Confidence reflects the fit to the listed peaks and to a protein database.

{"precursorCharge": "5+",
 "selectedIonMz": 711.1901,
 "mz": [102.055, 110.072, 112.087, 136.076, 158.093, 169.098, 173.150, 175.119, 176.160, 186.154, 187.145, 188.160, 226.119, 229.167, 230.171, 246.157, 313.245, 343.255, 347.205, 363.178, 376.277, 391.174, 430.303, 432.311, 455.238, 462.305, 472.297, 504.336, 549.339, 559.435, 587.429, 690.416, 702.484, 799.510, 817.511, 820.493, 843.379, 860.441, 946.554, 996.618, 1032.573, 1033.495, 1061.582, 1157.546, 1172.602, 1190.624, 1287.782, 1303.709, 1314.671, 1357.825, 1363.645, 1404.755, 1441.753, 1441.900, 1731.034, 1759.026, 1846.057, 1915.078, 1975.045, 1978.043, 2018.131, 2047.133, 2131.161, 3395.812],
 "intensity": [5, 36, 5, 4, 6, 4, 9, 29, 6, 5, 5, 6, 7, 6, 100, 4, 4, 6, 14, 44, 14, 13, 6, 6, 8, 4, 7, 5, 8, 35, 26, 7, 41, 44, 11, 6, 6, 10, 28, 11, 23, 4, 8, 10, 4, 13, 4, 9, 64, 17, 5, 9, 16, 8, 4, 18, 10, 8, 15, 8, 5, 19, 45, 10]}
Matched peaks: [(175.12, "y1 +R"), (246.16, "y2 +A"), (702.48, "y4 +VK[+229.1629]"), (817.51, "y5 +D"), (946.55, "y6 +E"), (1061.58, "y7 +D"), (1190.62, "y8 +E"), (1303.71, "y9 +I"), (1404.76, "y10 +T"), (587.43, "b1 +[+229.1629]-K[+229.1629]"), (799.51, "b3 +PD"), (1441.90, "b7"), (1759.03, "b10 +STE"), (1846.06, "b11 +S"), (2047.13, "b13 +SN"), (158.09, "y1-NH3"), (1915.08, "b12-H2O"), (2131.16, "b14-NH3"), (559.44, "a1"), (1731.03, "a10"), (102.06, "immonium E"), (112.09, "immonium R-NH3"), (230.17, "tag ion")]
Peptide: [+229.1629]-K[+229.1629]PDGVK[+229.1629]ESTESSNTTIEDEDVK[+229.1629]AR
Confidence in the match: 99%
Calculated mass: 3550.9138 Da; Precursor error: +0.1 ppm; Matched intensity: 52%; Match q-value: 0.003; From protein: Calcium/calmodulin-dependent protein kinase type II subunit delta (CAMK2D, Q13557); Location: 323-346; Species: Homo sapiens; Observed mass: 3550.914 Da; Residues whose order the peaks leave open: P2-D3, G4-E7, S8-E10, S12-N13, V21-K22

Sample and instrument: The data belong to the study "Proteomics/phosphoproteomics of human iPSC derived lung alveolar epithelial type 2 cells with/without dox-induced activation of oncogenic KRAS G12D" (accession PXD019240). Species: Homo sapiens. Conditions of this sample: strain: iPSC line with NKX2-1 GFP and SFTPC tdTomato reporters; material: iPSC-derived alveolar epithelial type 2 cells; genotype: doxycycline-inducible KRAS G12D in AAVS1; extract: whole proteome; tmt mix: doxycycline vs vehicle. Enzymatic digestion was performed using trypsin. Analysis was carried out on Q Exactive HF-X. Note that fragments of known charge are reported as if singly charged.